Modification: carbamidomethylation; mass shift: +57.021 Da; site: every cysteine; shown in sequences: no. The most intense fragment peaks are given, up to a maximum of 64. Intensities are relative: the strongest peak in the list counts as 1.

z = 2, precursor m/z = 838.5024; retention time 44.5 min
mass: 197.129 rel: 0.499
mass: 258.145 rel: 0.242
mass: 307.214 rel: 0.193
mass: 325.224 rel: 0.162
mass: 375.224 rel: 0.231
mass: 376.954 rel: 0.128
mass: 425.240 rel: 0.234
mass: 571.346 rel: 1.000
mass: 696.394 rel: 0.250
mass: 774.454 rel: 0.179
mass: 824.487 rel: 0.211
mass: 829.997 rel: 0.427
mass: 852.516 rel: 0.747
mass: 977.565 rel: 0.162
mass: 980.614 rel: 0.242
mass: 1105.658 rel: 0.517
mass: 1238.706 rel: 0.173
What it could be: {"KPVIEEKPAIPVVEK": 0.99}
Modified residues: none | Chemical formula: C78H134N18O22 | Precursor mass error: -1.1 ppm | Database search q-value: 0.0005 | Protein match: Titin (Ttn, A2ASS6) | Species: Mus musculus | Measured neutral mass: 1674.990 Da | Order taken from the database: P2-V3, P8-I10, P11-V12, V13-K15
Fragment annotation: 375.224 is y3, 571.346 is y5, 852.516 is y8, 980.614 is y9, 1238.706 is y11, 774.454 is y14^2, 325.224 is b3, 696.394 is b6, 824.487 is b7, 1105.658 is b10, 258.145 is y2-18, 307.214 is b3-18, 829.997 is parent-17^2, 197.129 is internal-PV, 425.240 is internal-PVVE

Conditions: Origin (species): Mus musculus. Sample conditions: material: soleus muscle fiber sarcoplasm, laser-microdissected; extract: tryptic digest. Digestion enzyme: trypsin. MS/MS acquired on Q Exactive.